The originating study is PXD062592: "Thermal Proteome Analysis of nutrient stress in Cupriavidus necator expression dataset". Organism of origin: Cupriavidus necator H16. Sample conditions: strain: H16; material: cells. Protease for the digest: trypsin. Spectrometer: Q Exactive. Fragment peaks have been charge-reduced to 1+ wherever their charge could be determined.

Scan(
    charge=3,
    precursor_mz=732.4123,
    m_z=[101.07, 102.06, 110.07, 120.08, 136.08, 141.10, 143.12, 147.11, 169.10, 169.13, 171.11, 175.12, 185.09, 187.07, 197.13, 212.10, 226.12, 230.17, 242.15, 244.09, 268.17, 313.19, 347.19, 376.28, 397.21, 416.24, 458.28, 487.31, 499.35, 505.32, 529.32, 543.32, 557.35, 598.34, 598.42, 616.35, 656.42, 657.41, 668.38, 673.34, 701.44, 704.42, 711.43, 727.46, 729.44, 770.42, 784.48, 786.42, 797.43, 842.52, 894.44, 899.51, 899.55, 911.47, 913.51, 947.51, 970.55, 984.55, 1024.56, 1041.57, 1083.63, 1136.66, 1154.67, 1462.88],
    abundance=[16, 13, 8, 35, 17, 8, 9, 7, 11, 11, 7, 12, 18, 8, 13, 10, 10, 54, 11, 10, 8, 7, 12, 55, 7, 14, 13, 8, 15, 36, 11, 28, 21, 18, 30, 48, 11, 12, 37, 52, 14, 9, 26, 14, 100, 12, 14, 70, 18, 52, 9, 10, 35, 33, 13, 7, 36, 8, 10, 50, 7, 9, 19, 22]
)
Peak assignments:
- 101.07: imm. Q
- 102.06: imm. E
- 175.12: y1
- 230.17: tag ion
- 656.42: b4
- 657.41: y6
- 727.46: b5
- 770.42: y16(2+)
- 784.48: b6
- 913.51: b7
- 984.55: b8
- 1024.56: y10-NH3
- 1041.57: b9
- 1136.66: b10-H2O
- 1154.67: b10
Sequence: [TMT6plex]-ALLEAGEAGLPATDLAQVAR
Estimated confidence: 90%
Other possibilities: nothing close
Mods: a TMT 6/10/11-plex tag on the N-terminus
Molecular formula: C93[13C]4H164N25[15N]O31
Calculated mass: 2194.2160 Da
Precursor mass error: -0.4 ppm
Probably mixed in: [TMT6plex]-GELSLIGATTLNEYQK[TMT6plex] (3+), giving y1 376.28, b2 416.24, b3 529.32, b4 616.35, b5 729.44, b6 842.52, b7 899.55